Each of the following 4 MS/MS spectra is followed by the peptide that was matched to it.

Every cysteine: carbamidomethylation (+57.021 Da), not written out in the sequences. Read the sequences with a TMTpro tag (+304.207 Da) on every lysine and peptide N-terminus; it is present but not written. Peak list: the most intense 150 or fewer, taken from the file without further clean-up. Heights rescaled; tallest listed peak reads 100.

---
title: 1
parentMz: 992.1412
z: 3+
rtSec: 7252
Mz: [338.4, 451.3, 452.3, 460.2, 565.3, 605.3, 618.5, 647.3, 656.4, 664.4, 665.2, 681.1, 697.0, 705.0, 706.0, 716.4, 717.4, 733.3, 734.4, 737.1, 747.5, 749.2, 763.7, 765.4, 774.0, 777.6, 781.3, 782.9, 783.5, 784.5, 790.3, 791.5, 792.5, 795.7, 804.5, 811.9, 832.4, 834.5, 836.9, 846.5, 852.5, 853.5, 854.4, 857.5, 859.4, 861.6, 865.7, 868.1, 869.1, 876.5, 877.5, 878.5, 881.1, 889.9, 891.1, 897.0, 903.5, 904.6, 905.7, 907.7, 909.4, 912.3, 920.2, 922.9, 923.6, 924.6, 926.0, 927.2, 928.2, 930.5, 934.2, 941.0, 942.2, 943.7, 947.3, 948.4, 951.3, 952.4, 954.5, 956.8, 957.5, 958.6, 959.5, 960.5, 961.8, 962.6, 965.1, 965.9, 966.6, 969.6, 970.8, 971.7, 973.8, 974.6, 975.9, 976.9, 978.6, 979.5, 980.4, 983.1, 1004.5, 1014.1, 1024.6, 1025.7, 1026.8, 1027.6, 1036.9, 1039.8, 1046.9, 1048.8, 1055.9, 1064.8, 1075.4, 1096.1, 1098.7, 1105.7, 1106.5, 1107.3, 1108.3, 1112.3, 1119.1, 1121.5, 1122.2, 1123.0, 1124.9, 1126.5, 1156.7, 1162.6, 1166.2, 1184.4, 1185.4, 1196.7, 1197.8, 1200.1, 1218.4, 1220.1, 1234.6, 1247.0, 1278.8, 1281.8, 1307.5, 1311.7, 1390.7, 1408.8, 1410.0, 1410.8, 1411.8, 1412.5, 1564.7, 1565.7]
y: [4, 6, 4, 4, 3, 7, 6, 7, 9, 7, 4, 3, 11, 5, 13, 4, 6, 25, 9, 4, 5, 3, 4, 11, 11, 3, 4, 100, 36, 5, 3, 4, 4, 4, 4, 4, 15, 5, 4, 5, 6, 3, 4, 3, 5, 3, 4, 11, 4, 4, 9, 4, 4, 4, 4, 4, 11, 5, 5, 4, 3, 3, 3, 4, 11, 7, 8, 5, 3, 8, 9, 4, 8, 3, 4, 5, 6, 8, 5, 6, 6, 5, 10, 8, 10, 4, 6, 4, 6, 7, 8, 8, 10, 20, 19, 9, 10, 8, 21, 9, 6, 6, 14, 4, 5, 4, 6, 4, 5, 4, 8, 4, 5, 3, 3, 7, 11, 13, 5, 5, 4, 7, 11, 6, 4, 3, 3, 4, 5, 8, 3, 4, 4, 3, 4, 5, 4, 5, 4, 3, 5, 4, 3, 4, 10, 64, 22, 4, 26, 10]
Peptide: FLVTSATN(deam)GDVPCSDTTGIQEDADR
Certainty: high
What each peak is:
565.3	b(2)
605.3	y(5)
656.4	b(10)²⁺
664.4	b(3)
706.0	b(11)²⁺
733.3	y(6)
747.5	b(4)-H2O
765.4	b(4)
774.0	y(14)-H2O²⁺
782.9	y(14)²⁺
832.4	y(15)²⁺
846.5	y(7)
852.5	b(5)
853.5	b(5) iso1
889.9	y(16)²⁺
903.5	y(8)
904.6	y(8) iso1
923.6	b(6)
924.6	b(6) iso1
975.9	y(18)²⁺
1004.5	y(9)
1024.6	b(7)
1025.7	b(7) iso1
1196.7	b(9)
1197.8	b(9) iso1
1311.7	b(10)
1410.8	b(11)
1411.8	b(11) iso1
1564.7	y(14)
1565.7	y(14) iso1

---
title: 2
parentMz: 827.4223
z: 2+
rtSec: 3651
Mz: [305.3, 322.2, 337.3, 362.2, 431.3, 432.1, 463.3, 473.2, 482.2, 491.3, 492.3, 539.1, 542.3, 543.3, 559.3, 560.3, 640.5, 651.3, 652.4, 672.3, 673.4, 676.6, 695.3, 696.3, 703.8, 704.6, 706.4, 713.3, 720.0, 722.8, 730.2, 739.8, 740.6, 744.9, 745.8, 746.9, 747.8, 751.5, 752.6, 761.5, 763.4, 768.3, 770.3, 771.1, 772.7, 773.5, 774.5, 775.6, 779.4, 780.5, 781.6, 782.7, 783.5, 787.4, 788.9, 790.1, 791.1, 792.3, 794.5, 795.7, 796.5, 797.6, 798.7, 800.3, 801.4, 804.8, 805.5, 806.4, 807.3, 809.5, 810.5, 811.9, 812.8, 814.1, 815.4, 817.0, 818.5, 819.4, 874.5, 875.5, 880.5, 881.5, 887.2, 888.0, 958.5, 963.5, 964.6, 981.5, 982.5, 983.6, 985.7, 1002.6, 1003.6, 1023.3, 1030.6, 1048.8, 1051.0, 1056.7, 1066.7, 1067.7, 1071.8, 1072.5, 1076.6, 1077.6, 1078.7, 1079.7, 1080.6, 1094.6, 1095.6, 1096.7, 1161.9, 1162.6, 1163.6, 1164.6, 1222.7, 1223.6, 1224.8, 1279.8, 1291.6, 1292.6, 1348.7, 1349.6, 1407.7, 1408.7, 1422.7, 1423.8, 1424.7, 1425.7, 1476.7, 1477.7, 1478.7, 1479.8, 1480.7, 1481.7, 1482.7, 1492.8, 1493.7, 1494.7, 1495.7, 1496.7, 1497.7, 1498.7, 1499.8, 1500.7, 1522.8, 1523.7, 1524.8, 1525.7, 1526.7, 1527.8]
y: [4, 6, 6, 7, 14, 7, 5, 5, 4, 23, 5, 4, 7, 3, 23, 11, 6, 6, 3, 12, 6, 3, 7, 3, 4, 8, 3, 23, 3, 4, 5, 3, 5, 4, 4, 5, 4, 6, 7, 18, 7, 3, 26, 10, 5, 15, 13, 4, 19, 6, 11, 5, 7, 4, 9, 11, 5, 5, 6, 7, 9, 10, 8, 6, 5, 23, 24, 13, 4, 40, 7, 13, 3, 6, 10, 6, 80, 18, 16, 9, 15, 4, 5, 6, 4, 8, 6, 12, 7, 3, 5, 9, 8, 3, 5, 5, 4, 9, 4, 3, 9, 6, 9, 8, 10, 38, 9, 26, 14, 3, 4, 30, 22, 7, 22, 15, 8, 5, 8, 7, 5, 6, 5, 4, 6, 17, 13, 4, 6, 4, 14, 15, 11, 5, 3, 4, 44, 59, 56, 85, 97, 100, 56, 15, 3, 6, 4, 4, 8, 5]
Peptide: GECQTTIQGQAR at M+1
Certainty: very high
What each peak is:
362.2	b(1)
431.3	y(4)
463.3	a(2)
491.3	b(2)
492.3	b(2) iso1
542.3	y(5)-NH3
543.3	y(5)-NH3 iso1
559.3	y(5)
560.3	y(5) iso1
651.3	b(3)
652.4	b(3) iso1
672.3	y(6)
673.4	y(6) iso1
773.5	y(7)
779.4	b(4)
780.5	b(4) iso1
874.5	y(8)
875.5	y(8) iso1
880.5	b(5)
881.5	b(5) iso1
963.5	b(6)-H2O
981.5	b(6)
982.5	b(6) iso1
1002.6	y(9)
1076.6	b(7)-H2O
1094.6	b(7)
1095.6	b(7) iso1
1162.6	y(10)
1163.6	y(10) iso1
1222.7	b(8)
1223.6	b(8) iso1
1279.8	b(9)
1291.6	y(11)
1292.6	y(11) iso1
1407.7	b(10)
1408.7	b(10) iso1
1478.7	b(11)
1479.8	b(11) iso1

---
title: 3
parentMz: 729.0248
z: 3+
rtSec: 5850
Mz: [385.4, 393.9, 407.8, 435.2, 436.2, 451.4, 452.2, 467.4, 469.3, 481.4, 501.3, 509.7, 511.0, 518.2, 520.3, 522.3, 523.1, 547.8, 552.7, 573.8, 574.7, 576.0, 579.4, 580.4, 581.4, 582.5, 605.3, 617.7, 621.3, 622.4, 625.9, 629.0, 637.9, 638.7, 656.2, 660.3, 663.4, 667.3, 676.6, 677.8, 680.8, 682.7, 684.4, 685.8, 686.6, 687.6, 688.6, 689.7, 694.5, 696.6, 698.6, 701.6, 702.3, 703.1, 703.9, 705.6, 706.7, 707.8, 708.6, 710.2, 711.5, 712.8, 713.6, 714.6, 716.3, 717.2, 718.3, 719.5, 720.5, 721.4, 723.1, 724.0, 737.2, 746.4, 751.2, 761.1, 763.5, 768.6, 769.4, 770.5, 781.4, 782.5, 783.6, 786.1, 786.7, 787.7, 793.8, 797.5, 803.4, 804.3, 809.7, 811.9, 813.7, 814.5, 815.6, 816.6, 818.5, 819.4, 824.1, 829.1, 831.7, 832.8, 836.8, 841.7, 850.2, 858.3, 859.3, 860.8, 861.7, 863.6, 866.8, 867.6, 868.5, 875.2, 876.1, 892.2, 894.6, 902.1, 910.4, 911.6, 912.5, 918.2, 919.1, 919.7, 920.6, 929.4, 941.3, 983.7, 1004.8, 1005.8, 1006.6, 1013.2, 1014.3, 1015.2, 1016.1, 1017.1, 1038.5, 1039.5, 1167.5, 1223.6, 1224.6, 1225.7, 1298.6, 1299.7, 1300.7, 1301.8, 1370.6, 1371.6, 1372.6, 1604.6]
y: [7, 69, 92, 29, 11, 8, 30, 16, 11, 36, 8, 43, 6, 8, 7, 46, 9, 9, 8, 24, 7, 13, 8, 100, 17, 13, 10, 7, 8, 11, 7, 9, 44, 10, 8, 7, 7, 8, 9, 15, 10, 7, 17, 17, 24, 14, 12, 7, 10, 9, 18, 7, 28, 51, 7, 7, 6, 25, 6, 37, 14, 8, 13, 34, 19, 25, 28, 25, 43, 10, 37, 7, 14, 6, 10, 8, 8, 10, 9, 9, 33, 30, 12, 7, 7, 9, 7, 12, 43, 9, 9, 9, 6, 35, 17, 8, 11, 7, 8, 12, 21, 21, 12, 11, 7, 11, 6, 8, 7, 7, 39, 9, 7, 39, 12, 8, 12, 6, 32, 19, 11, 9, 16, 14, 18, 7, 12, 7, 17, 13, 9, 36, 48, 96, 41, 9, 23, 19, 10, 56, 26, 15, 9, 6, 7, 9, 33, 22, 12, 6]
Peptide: FQPHFGQQECVSPYR at M+1
Certainty: very high
What each peak is:
407.8	b(4)²⁺
435.2	y(3)
436.2	y(3) iso1
452.2	b(1)
481.4	b(5)²⁺
509.7	b(6)²⁺
522.3	y(4)
523.1	y(4) iso1
573.8	b(7)²⁺
580.4	b(2)
581.4	b(2) iso1
621.3	y(5)
637.9	b(8)²⁺
660.3	b(3)-NH3
685.8	y(11)²⁺
723.1	parent-H2O³⁺
781.4	y(6)
814.5	b(4)
815.6	b(4) iso1
866.8	y(14)²⁺
875.2	b(12)²⁺
910.4	y(7)
911.6	y(7) iso1
1038.5	y(8)
1223.6	y(10)
1224.6	y(10) iso1
1370.6	y(11)
1371.6	y(11) iso1
1604.6	y(13)

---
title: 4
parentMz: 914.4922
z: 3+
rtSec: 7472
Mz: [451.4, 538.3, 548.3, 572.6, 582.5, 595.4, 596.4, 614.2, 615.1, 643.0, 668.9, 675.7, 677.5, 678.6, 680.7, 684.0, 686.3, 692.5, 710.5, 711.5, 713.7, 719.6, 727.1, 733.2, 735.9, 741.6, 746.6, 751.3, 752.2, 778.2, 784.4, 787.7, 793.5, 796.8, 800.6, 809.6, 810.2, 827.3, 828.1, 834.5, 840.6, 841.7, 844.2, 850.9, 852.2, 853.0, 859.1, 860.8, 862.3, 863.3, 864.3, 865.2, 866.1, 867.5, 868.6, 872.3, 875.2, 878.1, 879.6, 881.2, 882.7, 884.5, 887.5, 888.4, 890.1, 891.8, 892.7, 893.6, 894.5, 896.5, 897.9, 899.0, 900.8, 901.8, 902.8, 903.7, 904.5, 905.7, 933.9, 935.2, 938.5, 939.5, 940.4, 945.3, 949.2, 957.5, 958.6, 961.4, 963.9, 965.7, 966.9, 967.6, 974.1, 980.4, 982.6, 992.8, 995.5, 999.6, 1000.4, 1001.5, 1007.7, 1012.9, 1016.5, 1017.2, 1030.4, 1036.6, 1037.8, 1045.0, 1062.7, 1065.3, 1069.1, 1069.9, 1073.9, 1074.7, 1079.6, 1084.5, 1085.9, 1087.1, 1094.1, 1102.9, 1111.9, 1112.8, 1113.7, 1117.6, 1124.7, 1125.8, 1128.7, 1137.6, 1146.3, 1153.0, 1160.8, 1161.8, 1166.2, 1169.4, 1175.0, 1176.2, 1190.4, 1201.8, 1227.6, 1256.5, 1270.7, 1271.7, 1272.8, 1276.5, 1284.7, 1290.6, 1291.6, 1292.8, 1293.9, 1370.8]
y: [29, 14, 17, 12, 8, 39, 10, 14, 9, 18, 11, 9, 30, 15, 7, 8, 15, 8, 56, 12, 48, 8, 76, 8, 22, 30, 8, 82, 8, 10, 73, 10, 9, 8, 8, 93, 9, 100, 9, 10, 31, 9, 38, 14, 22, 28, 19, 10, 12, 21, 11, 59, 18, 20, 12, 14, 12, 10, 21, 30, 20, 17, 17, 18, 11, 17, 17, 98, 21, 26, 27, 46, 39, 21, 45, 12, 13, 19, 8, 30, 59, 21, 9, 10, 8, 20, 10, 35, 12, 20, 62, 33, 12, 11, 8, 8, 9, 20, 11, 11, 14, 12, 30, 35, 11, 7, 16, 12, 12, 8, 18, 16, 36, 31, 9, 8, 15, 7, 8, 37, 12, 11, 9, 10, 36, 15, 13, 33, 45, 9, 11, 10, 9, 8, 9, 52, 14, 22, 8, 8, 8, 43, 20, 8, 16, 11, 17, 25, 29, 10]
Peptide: VHTVVASNN(deam)GSVFSVEVDGSK
Certainty: high
Next best: VHTVVASN(deam)NGSVFSVEVDGSK (very low)
The doubt is over which residue is modified.
What each peak is, assuming the first:
451.4	y(1)
538.3	y(2)
595.4	y(3)
596.4	y(3) iso1
643.0	b(10)²⁺
692.5	y(4)-H2O
710.5	y(4)
711.5	y(4) iso1
735.9	b(12)²⁺
741.6	b(4)
800.6	b(13)-H2O²⁺
809.6	y(5)
840.6	b(5)
841.7	b(5) iso1
853.0	b(14)²⁺
893.6	b(6)-H2O or b(15)-H2O²⁺
902.8	b(15)²⁺
938.5	y(6)
939.5	y(6) iso1
966.9	b(16)²⁺
1016.5	b(17)²⁺
1073.9	b(18)²⁺
1102.9	b(19)²⁺
1124.7	y(8)
1125.8	y(8) iso1
1146.3	b(20)²⁺
1227.6	b(9)
1271.7	y(9)
1272.8	y(9) iso1
1284.7	b(10)
1370.8	y(10)

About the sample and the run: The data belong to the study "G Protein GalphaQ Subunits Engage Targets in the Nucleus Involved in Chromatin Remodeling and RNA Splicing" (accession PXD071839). Species sampled: Homo sapiens. Sample conditions: strain: HEK293A; material: cells; extract: streptavidin pulldown of biotinylated proteins; multiplexed conditions: Galphaq(Q209L)-TurboID, Galphaq(wild type)-TurboID, TurboID-CaaX control. The proteins underwent trypsin digestion. The peptide ions were fragmented by CID; the mass spectrometer was Orbitrap Fusion. Fragment m/z values are accurate only to about 0.5.